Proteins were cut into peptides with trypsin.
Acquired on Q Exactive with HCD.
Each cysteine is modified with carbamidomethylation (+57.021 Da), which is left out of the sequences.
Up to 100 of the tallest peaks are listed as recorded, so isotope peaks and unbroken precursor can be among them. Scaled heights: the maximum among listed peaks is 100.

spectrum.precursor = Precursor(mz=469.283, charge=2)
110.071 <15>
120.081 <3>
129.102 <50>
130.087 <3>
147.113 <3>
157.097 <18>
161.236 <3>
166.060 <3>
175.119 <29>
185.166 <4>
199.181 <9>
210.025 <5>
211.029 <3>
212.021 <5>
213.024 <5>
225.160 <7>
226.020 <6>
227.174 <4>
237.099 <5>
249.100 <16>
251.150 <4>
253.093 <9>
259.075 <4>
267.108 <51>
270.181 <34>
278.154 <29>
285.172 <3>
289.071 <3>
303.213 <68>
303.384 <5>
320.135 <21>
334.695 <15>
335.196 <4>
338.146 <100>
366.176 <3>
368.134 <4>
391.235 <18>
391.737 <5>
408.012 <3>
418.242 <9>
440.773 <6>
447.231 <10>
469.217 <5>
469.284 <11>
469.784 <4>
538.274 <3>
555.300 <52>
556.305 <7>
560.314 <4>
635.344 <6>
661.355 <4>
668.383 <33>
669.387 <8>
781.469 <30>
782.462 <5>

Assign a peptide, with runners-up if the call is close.
* GVLIHDKR (99%)

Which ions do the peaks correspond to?
y1+ at 175.119 | y2+ at 303.213 | y3+ at 418.242 | y4+ at 555.300 | y4++ at 278.154 | y5+ at 668.383 | y5++ at 334.695 | y6+ at 781.469 | y6++ at 391.235 | y7++ at 440.773 | b2+ at 157.097 | b3+ at 270.181 | b6+ at 635.344 | y4-NH3+ at 538.274 | a2+ at 129.102 | parent++ at 469.284 | int LI-CO at 199.181 | int LI at 227.174 | int IH at 251.150 | int HD at 253.093 | int IHD at 366.176 | Imm-H at 110.071 | y5++ isotope at 335.196 | y6++ isotope at 391.737 | parent++ isotope at 469.784 | y4+ isotope at 556.305 | y5+ isotope at 669.387

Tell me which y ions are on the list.
y1, y2, y3, y4, y5, y6 and y7.

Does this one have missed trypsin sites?
missed=1; after K7.